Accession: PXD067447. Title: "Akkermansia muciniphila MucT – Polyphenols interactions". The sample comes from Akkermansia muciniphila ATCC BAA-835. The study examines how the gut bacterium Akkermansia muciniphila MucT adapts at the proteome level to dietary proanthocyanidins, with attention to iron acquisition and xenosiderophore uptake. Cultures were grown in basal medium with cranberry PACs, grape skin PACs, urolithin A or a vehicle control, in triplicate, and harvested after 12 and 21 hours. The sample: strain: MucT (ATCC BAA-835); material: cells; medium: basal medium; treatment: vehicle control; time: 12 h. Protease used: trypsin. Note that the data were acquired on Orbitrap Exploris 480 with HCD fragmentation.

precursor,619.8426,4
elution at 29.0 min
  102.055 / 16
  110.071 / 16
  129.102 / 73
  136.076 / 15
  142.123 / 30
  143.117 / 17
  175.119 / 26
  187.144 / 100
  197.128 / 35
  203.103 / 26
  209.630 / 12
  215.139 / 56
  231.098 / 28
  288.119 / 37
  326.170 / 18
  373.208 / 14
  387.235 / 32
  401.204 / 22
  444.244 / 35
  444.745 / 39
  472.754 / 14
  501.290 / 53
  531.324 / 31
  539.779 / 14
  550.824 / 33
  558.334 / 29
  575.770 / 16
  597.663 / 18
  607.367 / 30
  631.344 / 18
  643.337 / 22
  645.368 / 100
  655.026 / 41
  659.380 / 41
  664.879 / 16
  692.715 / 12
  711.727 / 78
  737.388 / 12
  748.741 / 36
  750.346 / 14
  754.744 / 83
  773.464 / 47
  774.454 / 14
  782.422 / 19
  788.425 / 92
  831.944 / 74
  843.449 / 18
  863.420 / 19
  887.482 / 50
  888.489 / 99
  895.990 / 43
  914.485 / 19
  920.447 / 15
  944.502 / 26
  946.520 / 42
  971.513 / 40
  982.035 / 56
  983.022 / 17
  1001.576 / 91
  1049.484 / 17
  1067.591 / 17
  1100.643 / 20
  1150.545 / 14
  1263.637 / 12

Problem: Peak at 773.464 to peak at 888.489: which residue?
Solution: Observed difference: 115.025. Matching residue: aspartate (D). Residue mass: 115.027.

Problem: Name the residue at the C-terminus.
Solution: Arginine (R)

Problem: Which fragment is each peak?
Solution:
- 175.12: y1 +R
- 558.33: y5
- 645.37: y6 +S
- 773.46: y7 +K
- 387.24: y7^2
- 888.49: y8 +D
- 444.75: y8^2
- 1001.58: y9 +L
- 501.29: y9^2
- 1100.64: y10 +V
- 550.82: y10^2
- 607.37: y11^2 +L
- 664.88: y12^2 +D
- 831.94: y15^2 +GNY
- 895.99: y16^2 +K
- 597.66: y16^3
- 946.52: y17^2 +T
- 631.34: y17^3
- 982.04: y18^2 +A
- 655.03: y18^3
- 692.72: y19^3 +I
- 711.73: y20^3 +G
- 754.74: y21^3 +E
- 788.43: y22^3 +T
- 215.14: b2 +IT
- 401.20: b4 +EG
- 887.48: y16-NH3^2
- 197.13: b2-H2O
- 326.17: b3-H2O
- 843.45: b16-H2O^2
- 187.14: a2
- 373.21: a4
- 203.10: int TE-CO
- 231.10: int TE
- 288.12: int TEG
- 444.24: int LDKS
- 102.06: imm(E)
- 136.08: imm(Y)

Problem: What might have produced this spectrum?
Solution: ITEGIATKGNYDLVLDKSAQALR (prob. 0.99)
Likely interfering peptide: GIRVNCISAGPMQTLAAR/3 at m/z 620.00, with y5 531.32, b6 643.34, y6 659.38, b9 914.49, y9 944.50, b10 971.51